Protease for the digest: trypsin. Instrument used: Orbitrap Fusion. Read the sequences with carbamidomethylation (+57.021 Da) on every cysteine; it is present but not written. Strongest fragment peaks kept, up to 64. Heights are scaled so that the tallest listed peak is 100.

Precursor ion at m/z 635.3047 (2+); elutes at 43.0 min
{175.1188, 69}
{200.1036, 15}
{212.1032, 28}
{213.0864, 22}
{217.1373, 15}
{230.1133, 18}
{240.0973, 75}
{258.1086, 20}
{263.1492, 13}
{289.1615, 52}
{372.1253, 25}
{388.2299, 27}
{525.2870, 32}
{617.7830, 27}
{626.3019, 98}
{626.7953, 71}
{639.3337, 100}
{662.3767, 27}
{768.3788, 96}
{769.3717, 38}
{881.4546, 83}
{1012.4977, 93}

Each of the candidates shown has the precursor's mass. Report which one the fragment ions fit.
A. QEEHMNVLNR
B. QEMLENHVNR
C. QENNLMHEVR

Select B (QEMLENHVNR).

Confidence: very high
Explained peaks:
- y1, 175.1188
- a2, 230.1133
- b2-H2O, 240.0973
- b2, 258.1086
- y2, 289.1615
- b3-NH3, 372.1253
- y3, 388.2299
- y4, 525.2870
- precursor-H2O²⁺, 626.3019
- precursor-NH3²⁺, 626.7953
- y5, 639.3337
- y6, 768.3788
- y7, 881.4546
- y8, 1012.4977